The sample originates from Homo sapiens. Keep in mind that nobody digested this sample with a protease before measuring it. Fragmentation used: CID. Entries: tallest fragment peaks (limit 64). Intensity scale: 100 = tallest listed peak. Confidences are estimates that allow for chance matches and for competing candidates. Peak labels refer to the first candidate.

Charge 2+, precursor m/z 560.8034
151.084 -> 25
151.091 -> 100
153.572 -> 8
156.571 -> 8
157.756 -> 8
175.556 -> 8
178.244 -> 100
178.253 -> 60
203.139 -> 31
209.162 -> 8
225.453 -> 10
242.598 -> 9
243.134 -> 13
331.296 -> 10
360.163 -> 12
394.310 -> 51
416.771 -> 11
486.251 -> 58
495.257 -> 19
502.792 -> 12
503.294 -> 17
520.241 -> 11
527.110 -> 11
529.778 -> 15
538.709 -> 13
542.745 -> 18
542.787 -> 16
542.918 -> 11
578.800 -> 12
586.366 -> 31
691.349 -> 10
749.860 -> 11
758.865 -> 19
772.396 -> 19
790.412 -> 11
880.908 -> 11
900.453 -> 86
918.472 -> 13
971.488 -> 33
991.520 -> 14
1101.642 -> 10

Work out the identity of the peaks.
203.139 (y2), 486.251 (b8-H2O^2), 495.257 (b8^2), 586.366 (y5), 691.349 (b5), 772.396 (b6-H2O), 790.412 (b6), 900.453 (b7-H2O), 918.472 (b7), 971.488 (b8-H2O)

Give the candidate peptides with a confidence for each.
EYLERVQAL
Match confidence: almost certain, 98%